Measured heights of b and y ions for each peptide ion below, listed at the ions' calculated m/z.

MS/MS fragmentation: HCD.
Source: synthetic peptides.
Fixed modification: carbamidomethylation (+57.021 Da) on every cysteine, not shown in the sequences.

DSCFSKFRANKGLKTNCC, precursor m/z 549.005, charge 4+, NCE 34
179.048	999	y_1
203.066	150	b_2
339.079	160	y_2
363.097	80	b_3
453.122	10	y_3
504.586	10	b_13^3
514.735	10	b_8^2
547.284	40	b_14^3
554.170	20	y_4
561.952	50	y_14^3
580.966	70	b_15^3
610.975	150	y_15^3
618.981	110	b_16^3
661.327	30	y_11^2
664.318	170	y_16^3
671.322	40	b_11^2
672.324	100	b_17^3
682.265	40	y_5
693.329	50	y_17^3
699.833	20	b_12^2
734.861	30	y_12^2
756.375	30	b_13^2
795.349	10	y_6
798.909	20	y_13^2
820.422	20	b_14^2
842.424	50	y_14^2
852.370	20	y_7

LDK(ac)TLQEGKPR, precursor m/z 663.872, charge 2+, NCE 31
175.119	250	y_1
229.118	70	b_2
272.172	749	y_2
399.224	450	b_3
457.288	440	y_4
464.764	70	y_8^2
500.271	290	b_4
549.817	719	y_9^2
586.331	589	y_5
607.330	310	y_10^2
714.389	889	y_6
827.473	939	y_7
928.521	999	y_8
1098.627	180	y_9
1213.654	90	y_10

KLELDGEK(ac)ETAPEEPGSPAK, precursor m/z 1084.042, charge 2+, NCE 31
147.113	50	y_1
315.203	619	y_3
371.229	50	b_3
402.235	60	y_4
484.313	40	b_4
556.309	999	y_6
599.340	240	b_5
685.352	70	y_7
785.404	110	b_7
911.447	769	y_9
955.509	50	b_8
982.484	160	y_10
1083.532	390	y_11
1084.552	839	b_9
1185.600	70	b_10
1212.574	120	y_12
1256.637	440	b_11
1382.680	150	y_13
1482.732	50	b_13
1568.744	150	y_15
1611.775	150	b_14
1683.771	50	y_16
1852.881	40	b_17

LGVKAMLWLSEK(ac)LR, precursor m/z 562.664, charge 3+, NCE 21
175.119	20	y_1
288.203	70	y_2
294.179	20	y_4^2
337.695	190	y_5^2
394.237	180	y_6^2
450.262	310	b_8^2
458.309	120	y_3
487.277	90	y_7^2
506.804	180	b_9^2
550.320	50	b_10^2
587.351	170	y_4
600.354	30	b_6
674.383	999	y_5
699.894	20	b_12^2
713.438	310	b_7
786.950	20	y_13^2
787.467	250	y_6
899.517	579	b_8
1012.601	110	b_9

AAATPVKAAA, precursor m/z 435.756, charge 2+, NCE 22
143.081	230	b_2
161.092	30	y_2
214.119	180	b_3
278.676	240	y_6^2
315.166	370	b_4
320.195	20	b_7^2
329.200	90	y_7^2
355.713	150	b_8^2
360.224	40	y_4
364.719	40	y_8^2
391.232	100	b_9^2
459.293	30	y_5
556.345	999	y_6
639.382	30	b_7
657.393	220	y_7
710.420	110	b_8
728.430	250	y_8
781.457	100	b_9
799.467	20	y_9

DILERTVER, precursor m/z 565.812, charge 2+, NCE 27
175.119	310	y_1
229.118	110	b_2
304.162	20	y_2
330.693	190	y_5^2
342.202	30	b_3
395.214	20	y_6^2
403.230	20	y_3
451.756	60	y_7^2
504.278	50	y_4
508.298	999	y_8^2
627.346	20	b_5
728.394	20	b_6
827.462	30	b_7
956.505	260	b_8

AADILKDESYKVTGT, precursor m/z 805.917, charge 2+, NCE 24
258.108	363	b_3
278.135	182	y_3
371.193	545	b_4
377.203	182	y_4
484.277	363	b_5
505.298	182	y_5
617.819	182	b_11^2
620.825	91	y_11^2
667.354	999	b_12^2
668.361	91	y_6
677.367	182	y_12^2
717.877	636	b_13^2
727.398	91	b_7
734.880	91	y_13^2
746.388	363	b_14^2
755.393	182	y_7
856.441	91	b_8
999.463	182	y_9
1106.536	182	b_10
1127.558	182	y_10
1234.631	182	b_11
1240.642	91	y_11
1333.700	91	b_12

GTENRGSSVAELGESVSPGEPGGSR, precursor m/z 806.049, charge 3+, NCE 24
175.119	10	y_1
237.127	10	y_5^2
378.685	200	y_8^2
422.201	160	y_9^2
471.736	20	y_10^2
473.247	420	y_5
480.231	20	b_10^2
544.752	110	b_11^2
558.263	20	b_5
579.773	10	y_12^2
601.294	120	b_12^2
602.289	40	y_6
608.284	20	y_13^2
615.284	10	b_6
629.805	100	b_13^2
659.311	70	y_7
664.826	40	y_14^2
694.326	150	b_14^2
702.317	40	b_7
729.347	240	y_15^2
737.842	130	b_15^2
756.363	939	y_8
764.866	30	y_16^2
787.376	60	b_16^2
789.349	20	b_8
830.892	180	b_17^2
843.396	999	y_9
888.417	100	b_9
942.464	170	y_10
959.454	80	b_10
972.451	60	b_20^2
1029.496	180	y_11
1088.497	190	b_11
1158.539	50	y_12
1201.581	120	b_12
1215.560	140	y_13
1258.602	50	b_13
1328.644	10	y_14
1387.645	60	b_14
1457.687	20	y_15
1474.677	30	b_15
1573.745	60	b_16
1660.777	40	b_17

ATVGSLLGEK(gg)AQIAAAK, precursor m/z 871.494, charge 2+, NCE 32
147.113	100	y_1
173.092	90	b_2
218.150	150	y_2
272.160	20	b_3
289.187	130	y_3
329.182	80	b_4
360.224	200	y_4
416.214	70	b_5
473.308	130	y_5
529.298	70	b_6
550.807	30	y_10^2
601.367	120	y_6
607.349	90	y_11^2
642.382	30	b_7
663.891	30	y_12^2
672.404	220	y_7
707.407	30	y_13^2
727.404	20	b_14^2
735.917	70	y_14^2
785.452	50	y_15^2
914.542	190	y_8
1043.584	140	y_9
1070.584	20	b_10
1100.606	999	y_10
1141.621	20	b_11
1213.690	450	y_11
1269.680	20	b_12
1326.774	100	y_12
1413.806	60	y_13
1453.801	20	b_14
1470.828	120	y_14
1569.896	20	y_15

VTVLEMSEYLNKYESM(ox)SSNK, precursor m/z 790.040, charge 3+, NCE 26
147.113	20	y_1
201.123	390	b_2
261.156	30	y_2
300.192	130	b_3
348.188	10	y_3
413.276	100	b_4
435.220	40	y_4
542.318	50	b_5
545.248	20	y_9^2
582.255	20	y_5
602.269	70	y_10^2
658.811	50	y_11^2
669.287	90	y_6
673.359	20	b_6
740.343	100	y_12^2
798.330	80	y_7
804.864	90	y_13^2
848.380	340	y_14^2
913.900	559	y_15^2
961.393	120	y_8
978.422	929	y_16^2
1034.964	999	y_17^2
1052.497	130	b_9
1084.498	749	y_18^2
1089.488	30	y_9
1135.022	200	y_19^2
1203.531	50	y_10
1316.615	20	y_11
1479.678	30	y_12

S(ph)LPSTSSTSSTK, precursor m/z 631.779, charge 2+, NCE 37
147.113	190	y_1
248.160	90	y_2
281.090	20	b_2
335.193	110	y_3
349.172	20	y_7^2
422.225	170	y_4
491.738	749	y_10^2
523.272	110	y_5
610.304	220	y_6
697.336	270	y_7
798.384	539	y_8
885.416	999	y_9
982.469	559	y_10

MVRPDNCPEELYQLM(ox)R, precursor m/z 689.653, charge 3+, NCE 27
175.119	204	y_1
231.116	92	b_2
300.152	37	b_5^2
322.154	204	y_2
357.174	166	b_6^2
363.684	111	y_5^2
387.217	278	b_3
420.226	37	y_6^2
435.238	333	y_3
437.189	333	b_7^2
485.715	92	b_8^2
550.237	222	b_9^2
563.297	444	y_4
597.795	555	y_9^2
599.297	148	b_5
614.758	407	b_10^2
671.300	278	b_11^2
677.810	37	y_10^2
713.340	370	b_6
726.360	999	y_5
752.832	37	b_12^2
816.861	74	b_13^2
839.444	481	y_6
873.371	888	b_7
918.922	111	y_14^2
968.487	426	y_7
1097.530	111	y_8
1099.466	185	b_9
1194.582	296	y_9
1228.509	259	b_10
1341.593	74	b_11